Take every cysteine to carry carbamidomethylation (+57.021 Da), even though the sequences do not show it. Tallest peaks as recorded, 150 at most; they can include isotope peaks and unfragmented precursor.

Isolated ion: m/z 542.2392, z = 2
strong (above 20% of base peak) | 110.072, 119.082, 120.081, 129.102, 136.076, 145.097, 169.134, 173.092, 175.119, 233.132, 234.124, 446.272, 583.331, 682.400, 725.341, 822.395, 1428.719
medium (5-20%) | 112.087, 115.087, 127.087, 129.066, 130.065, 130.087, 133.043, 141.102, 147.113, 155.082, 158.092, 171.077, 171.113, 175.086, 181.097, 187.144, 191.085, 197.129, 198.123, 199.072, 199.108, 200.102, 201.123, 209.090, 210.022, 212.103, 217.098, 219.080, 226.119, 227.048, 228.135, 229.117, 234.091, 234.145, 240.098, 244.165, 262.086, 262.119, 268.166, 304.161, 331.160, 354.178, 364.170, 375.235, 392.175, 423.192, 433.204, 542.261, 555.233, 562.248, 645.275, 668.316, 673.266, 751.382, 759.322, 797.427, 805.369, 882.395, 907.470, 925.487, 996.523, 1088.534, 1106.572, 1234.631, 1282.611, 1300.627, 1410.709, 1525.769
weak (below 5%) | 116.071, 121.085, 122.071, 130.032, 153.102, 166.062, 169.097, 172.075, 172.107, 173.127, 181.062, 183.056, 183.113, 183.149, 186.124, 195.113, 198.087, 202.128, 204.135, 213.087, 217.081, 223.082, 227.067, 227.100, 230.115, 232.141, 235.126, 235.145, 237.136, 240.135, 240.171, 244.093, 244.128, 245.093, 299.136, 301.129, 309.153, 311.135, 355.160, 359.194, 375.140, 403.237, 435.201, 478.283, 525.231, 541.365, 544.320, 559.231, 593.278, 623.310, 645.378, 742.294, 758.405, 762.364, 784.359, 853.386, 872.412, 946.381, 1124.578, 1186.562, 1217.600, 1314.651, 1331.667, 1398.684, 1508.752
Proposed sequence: TCPGLYCGR
Estimated confidence: near certain
Could also be: none
PTMs: only the fixed ones
Formula: C44H70N14O14S2
Bonds covered: 7 of 8
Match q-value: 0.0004
Stretches of unproven order: T1-C2
Fragment annotation: y1 +R at 175.119 | y2 +G at 232.141 | y3 +C at 392.175 | y4 +Y at 555.233 | y5 +L at 668.316 | y6 +G at 725.341 | y7 +P at 822.395 | b2 +TC at 262.086 | y1-NH3 at 158.092 | y3-NH3 at 375.140 | y7-NH3 at 805.369 | a2 at 234.091 | imm R-NH3 at 112.087 | imm C(cam) at 133.043 | imm Y at 136.076

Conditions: Organisms in this study: Spodoptera frugiperda and Trichoplusia ni. Experimental condition: strain: Sf21; material: cells; extract: tryptic peptides, high pH reversed-phase prefractionated; method: MaxQuant Andromeda peak list, HCD FTMS. Peptides were generated by digestion with trypsin. These are deconvoluted peaks, so an ion of higher charge, the precursor included, can appear at its 1+ m/z.